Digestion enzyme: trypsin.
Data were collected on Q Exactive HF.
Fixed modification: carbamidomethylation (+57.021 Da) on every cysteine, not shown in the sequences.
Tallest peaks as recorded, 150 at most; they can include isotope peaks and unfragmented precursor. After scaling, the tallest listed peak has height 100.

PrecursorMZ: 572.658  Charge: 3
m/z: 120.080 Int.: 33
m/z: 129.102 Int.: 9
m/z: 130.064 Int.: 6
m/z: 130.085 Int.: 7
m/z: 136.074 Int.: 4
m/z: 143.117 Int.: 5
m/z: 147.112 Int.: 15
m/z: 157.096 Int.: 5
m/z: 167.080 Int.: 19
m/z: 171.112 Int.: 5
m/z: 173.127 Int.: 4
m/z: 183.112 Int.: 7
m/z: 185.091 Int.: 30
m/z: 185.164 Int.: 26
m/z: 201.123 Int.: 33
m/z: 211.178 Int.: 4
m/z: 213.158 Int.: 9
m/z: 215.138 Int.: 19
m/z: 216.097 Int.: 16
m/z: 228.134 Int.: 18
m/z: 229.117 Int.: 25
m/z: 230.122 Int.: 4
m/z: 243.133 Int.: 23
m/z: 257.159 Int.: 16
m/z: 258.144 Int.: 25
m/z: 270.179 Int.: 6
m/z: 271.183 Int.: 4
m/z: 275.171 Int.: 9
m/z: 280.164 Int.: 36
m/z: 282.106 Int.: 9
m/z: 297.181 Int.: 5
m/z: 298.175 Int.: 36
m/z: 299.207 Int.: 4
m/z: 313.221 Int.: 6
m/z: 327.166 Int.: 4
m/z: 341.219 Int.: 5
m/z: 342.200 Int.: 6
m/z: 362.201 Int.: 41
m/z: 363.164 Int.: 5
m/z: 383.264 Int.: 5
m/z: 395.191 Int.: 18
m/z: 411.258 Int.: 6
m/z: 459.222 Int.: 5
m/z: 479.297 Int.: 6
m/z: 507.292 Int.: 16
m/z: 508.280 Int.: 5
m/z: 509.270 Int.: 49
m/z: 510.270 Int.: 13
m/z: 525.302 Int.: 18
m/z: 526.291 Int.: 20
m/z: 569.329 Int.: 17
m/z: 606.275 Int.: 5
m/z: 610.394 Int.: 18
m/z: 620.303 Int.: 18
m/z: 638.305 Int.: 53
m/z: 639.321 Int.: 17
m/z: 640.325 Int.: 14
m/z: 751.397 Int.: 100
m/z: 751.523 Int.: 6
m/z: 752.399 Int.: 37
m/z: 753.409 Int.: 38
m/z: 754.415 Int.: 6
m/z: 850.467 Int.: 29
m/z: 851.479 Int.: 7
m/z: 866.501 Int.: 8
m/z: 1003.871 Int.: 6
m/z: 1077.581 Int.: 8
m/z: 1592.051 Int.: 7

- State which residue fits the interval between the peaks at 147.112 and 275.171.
  With a residue mass of 128.059, glutamine (Q) matches the gap of 128.059.

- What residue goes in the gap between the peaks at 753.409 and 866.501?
  The distance between the peaks is 113.092, which fits the residue mass of leucine or isoleucine (L/I), 113.084.

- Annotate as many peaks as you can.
  147.112 (y1 +K); 275.171 (y2 +Q); 362.201 (y3 +S); 509.270 (y4 +F); 638.305 (y5 +E); 751.397 (y6 +L); 850.467 (y7 +V); 1077.581 (y10 +GGL); 229.117 (b2 +ID); 526.291 (b5 +PSI); 753.409 (b8 +LGG); 866.501 (b9 +L); 129.102 (y1-H2O); 130.085 (y1-NH3); 257.159 (y2-H2O); 258.144 (y2-NH3); 620.303 (y5-H2O); 395.191 (b4-H2O); 508.280 (b5-H2O); 201.123 (a2); 298.175 (a3); 143.117 (internal-LG-CO); 157.096 (internal-PS-CO); 167.080 (internal-PS-H2O); 171.112 (internal-LG); 185.091 (internal-PS); 185.164 (internal-LV-CO); 213.158 (internal-LV); 215.138 (internal-LE-CO); 216.097 (internal-SQ); 228.134 (internal-LGG); 243.133 (internal-LE); 270.179 (internal-GLV); 341.219 (internal-ILGG); 342.200 (internal-VLE); 363.164 (internal-FSQ); 383.264 (internal-GLVL); 411.258 (internal-PSIL); 525.302 (internal-PSILGG); 120.080 (immonium F); 230.122 (b2 isotope); 510.270 (y4 isotope); 752.399 (y6 isotope); 754.415 (b8 isotope)

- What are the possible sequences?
  IDPSILGGLVLEFSQK
How sure: 0.99
Other contenders: none close

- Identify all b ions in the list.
  b2, b5, b8 and b9.